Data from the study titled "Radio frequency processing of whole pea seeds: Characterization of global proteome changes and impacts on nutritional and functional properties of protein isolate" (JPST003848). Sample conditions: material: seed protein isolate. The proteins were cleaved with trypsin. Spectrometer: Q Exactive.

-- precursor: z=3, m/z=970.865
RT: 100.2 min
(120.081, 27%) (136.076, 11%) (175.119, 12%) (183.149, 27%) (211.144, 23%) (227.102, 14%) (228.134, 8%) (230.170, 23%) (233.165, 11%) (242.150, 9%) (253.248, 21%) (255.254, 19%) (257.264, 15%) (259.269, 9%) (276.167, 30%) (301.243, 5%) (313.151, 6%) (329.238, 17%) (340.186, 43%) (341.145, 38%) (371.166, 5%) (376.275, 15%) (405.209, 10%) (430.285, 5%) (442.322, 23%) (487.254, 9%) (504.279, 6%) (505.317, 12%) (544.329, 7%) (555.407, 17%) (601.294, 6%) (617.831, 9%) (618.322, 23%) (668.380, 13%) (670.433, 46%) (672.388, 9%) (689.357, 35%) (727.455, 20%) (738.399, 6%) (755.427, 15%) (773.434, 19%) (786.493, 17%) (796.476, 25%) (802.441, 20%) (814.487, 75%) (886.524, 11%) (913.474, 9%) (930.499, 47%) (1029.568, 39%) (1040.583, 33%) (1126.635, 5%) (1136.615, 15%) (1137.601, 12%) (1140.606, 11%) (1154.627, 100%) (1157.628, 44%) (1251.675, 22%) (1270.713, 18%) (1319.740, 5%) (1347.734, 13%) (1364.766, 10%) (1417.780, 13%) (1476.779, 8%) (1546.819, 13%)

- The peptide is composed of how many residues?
  24 amino acid residues.

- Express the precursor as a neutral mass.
  By the relation M = (m/z − 1.00728) × 3, M is 2909.573 Da.

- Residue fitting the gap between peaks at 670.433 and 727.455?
  The interval measures 57.022 and matches glycine (G), residue mass 57.021.

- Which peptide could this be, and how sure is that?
  1) (+229.16)-VILDGSPENPLEFIQVQIANVETR (confidence 0.99)

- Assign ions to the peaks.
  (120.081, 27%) [imm. F] (136.076, 11%) [unknown] (175.119, 12%) [y1] (183.149, 27%) [internal-PL-CO] (211.144, 23%) [internal-PL] (227.102, 14%) [internal-PE] (228.134, 8%) [internal-QV] (230.170, 23%) [cleaved tag] (233.165, 11%) [unknown] (242.150, 9%) [internal-IQ] (253.248, 21%) [unknown] (255.254, 19%) [unknown] (257.264, 15%) [unknown] (259.269, 9%) [unknown] (276.167, 30%) [y2] (301.243, 5%) [a1] (313.151, 6%) [unknown] (329.238, 17%) [b1] (340.186, 43%) [internal-PLE] (341.145, 38%) [internal-PEN] (371.166, 5%) [unknown] (376.275, 15%) [unknown] (405.209, 10%) [y3] (430.285, 5%) [unknown] (442.322, 23%) [b2] (487.254, 9%) [y4-NH3] (504.279, 6%) [y4] (505.317, 12%) [unknown] (544.329, 7%) [unknown] (555.407, 17%) [b3] (601.294, 6%) [y5-NH3] (617.831, 9%) [unknown] (618.322, 23%) [y5] (668.380, 13%) [unknown] (670.433, 46%) [b4] (672.388, 9%) [unknown] (689.357, 35%) [y6] (727.455, 20%) [b5] (738.399, 6%) [unknown] (755.427, 15%) [unknown] (773.434, 19%) [unknown] (786.493, 17%) [a6] (796.476, 25%) [b6-H2O] (802.441, 20%) [y7] (814.487, 75%) [b6] (886.524, 11%) [unknown] (913.474, 9%) [y8-NH3] (930.499, 47%) [y8] (1029.568, 39%) [y9] (1040.583, 33%) [b8] (1126.635, 5%) [a9] (1136.615, 15%) [b9-H2O] (1137.601, 12%) [b9-NH3] (1140.606, 11%) [y10-NH3] (1154.627, 100%) [b9] (1157.628, 44%) [y10] (1251.675, 22%) [b10] (1270.713, 18%) [y11] (1319.740, 5%) [unknown] (1347.734, 13%) [b11-NH3] (1364.766, 10%) [b11] (1417.780, 13%) [y12] (1476.779, 8%) [b12-NH3] (1546.819, 13%) [y13]

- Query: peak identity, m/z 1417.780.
  What appears at m/z 1417.780 is y12, namely the last 12 residues (FIQVQIANVETR), charge 1+.

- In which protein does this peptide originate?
  D-3-phosphoglycerate dehydrogenase (KIW84_065891, A0A9D4WGM7, Pisum sativum), residues 457 to 480.

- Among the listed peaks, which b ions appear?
  b1, b2, b3, b4, b5, b6, b8, b9, b10 and b11.